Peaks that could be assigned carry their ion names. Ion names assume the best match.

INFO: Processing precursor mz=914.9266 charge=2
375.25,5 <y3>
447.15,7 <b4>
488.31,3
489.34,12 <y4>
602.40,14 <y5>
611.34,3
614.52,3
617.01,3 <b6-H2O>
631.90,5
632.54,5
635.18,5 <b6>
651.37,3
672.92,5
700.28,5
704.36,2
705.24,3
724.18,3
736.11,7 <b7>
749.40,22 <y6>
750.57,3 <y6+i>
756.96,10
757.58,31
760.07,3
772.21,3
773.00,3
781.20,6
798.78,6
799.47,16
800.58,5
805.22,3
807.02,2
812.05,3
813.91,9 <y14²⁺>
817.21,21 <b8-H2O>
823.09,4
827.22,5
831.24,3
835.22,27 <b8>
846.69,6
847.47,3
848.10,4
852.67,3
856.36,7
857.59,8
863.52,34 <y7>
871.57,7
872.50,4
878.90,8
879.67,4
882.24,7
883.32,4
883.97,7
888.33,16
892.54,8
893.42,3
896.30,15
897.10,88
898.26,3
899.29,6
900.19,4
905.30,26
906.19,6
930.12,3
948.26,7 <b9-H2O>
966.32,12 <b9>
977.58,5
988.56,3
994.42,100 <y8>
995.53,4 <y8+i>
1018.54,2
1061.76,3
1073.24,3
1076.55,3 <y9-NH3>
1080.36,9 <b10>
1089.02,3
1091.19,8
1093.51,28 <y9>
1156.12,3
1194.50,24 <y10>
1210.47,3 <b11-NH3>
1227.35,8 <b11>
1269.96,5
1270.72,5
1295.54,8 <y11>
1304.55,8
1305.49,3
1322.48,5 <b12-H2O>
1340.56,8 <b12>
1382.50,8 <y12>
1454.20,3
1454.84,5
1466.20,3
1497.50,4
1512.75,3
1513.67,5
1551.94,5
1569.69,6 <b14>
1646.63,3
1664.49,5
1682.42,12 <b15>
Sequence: MAEDSTTVMNFLNDLK
Posterior probability: 0.99
Molecular formula: C77H125N19O28S2 | Explained intensity: 46% | Backbone bonds with an ion: 13 of 15 | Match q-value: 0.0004 | Source protein: Saccharolysin (PRD1, P25375) | Protein's organism: Saccharomyces cerevisiae | Observed mass: 1827.839 Da

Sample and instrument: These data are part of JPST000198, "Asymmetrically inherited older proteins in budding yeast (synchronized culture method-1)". The material is from Saccharomyces cerevisiae. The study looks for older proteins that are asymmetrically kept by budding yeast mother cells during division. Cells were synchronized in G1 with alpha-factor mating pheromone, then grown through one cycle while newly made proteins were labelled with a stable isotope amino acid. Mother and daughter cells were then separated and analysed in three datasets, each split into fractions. Sample details: material: daughter cells; treatment: alpha-factor synchronization; time: one cell cycle after G1 release; fraction: fraction 2. The peptides result from digestion with trypsin. Data were collected on LTQ Orbitrap. Fragments were measured at unit resolution, so match them within 0.5 m/z.